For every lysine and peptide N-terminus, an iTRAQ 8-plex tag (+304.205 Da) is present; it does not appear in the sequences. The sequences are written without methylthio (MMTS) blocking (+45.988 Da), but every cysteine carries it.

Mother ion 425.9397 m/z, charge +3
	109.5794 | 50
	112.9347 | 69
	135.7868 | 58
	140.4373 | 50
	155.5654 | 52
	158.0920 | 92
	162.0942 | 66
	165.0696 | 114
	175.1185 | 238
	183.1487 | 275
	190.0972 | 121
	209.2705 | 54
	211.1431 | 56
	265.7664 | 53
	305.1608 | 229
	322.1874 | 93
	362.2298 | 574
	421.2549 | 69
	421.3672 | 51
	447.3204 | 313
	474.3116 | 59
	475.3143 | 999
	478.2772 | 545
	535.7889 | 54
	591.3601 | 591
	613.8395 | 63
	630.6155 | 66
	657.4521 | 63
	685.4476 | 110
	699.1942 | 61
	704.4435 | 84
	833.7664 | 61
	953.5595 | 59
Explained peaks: y1 +R (175.1185), y2 +F (322.1874), y3 +V (421.2549), y4 +G (478.2772), y5 +L (591.3601), y6 +I (704.4435), b1 +G (362.2298), b2 +L (475.3143), b4 +PI (685.4476), y1-NH3 (158.0920), y2-NH3 (305.1608), a2 (447.3204), int. LP-CO (183.1487), int. LP (211.1431)
Best match: GLPILGVFR
Match confidence: high, 99%
Other possibilities: none close
Modifications: only the fixed ones
Error: -3.5 ppm
Neutral mass: 1274.797 Da
Residues the ladder does not order: none

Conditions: Species sampled: Triticum aestivum. Flag leaf protein extracted in SDS buffer, chloroform/methanol precipitated, trypsin digested, reduced/alkylated (TCEP/MMTS), iTRAQ 8-plex labelled and pooled; high-pH C18 fractionation into 12 fractions; nanoLC C18 on Q Exactive HF, data-dependent MS/MS. Experimental condition: strain: near-isogenic line pair qDSI.4B.1-8; material: flag leaf; time: 7 days after anthesis; fraction: 8. The protease here was trypsin. MS/MS acquired on Q Exactive HF.